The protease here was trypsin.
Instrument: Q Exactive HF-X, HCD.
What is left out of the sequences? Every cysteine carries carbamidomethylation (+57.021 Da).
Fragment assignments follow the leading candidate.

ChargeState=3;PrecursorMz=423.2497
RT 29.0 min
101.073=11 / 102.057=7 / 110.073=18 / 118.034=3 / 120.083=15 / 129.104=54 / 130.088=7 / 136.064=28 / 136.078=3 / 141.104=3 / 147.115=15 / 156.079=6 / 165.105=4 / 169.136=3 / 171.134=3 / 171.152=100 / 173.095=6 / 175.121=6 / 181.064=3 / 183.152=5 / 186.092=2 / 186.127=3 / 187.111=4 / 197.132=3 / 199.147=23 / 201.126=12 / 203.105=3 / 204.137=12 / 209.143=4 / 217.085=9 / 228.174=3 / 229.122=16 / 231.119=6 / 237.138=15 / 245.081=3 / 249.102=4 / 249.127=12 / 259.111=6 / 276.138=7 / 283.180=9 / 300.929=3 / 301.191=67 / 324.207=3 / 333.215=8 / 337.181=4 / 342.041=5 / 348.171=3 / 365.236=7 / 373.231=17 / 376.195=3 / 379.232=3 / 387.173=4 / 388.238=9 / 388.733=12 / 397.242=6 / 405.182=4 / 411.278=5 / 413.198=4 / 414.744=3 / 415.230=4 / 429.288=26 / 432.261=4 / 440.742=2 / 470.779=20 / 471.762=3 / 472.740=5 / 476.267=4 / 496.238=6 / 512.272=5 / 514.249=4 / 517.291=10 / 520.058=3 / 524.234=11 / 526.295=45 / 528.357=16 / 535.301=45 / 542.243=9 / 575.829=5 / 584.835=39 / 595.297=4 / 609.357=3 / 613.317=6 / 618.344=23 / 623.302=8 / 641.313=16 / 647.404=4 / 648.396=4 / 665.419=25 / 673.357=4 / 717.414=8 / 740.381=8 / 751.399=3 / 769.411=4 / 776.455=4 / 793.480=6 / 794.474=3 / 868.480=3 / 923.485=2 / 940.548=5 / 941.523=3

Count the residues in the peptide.
Its length is 11 residues.

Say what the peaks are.
- 147.12: y1+
- 204.14: y2+
- 301.19: y3+
- 429.29: y4+
- 528.36: y5+
- 665.42: y6+
- 333.22: y6++
- 793.48: y7+
- 397.24: y7++
- 940.55: y8+
- 470.78: y8++
- 535.30: y9++
- 584.84: y10++
- 199.15: b2+
- 740.38: b6+
- 129.10: y1-H2O+
- 130.09: y1-NH3+
- 186.13: y2-H2O+
- 187.11: y2-NH3+
- 283.18: y3-H2O+
- 411.28: y4-H2O+
- 648.40: y6-NH3+
- 776.46: y7-NH3+
- 388.73: y7-NH3++
- 526.30: y9-H2O++
- 575.83: y10-H2O++
- 171.15: a2+
- 201.13: internal-VE-CO
- 209.14: internal-HV-CO
- 228.17: internal-VK
- 229.12: internal-VE
- 237.14: internal-HV
- 276.14: internal-FQ
- 365.24: internal-HVK
- 376.20: internal-VEF
- 387.17: internal-EFQ-H2O
- 405.18: internal-EFQ
- 413.20: internal-FQH
- 512.27: internal-FQHV
- 542.24: internal-EFQH
- 101.07: imm. Q
- 102.06: imm. E
- 110.07: imm. H
- 120.08: imm. F

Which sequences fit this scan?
{"VVEFQHVKPGK": "99%"}

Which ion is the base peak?
mz=171.152; ion=a2+; description=the first 2 residues (VV), charge 1+, minus CO

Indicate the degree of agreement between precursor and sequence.
m/z (calc) = 423.2434; error = +14.8 ppm.

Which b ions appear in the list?
b2 and b6.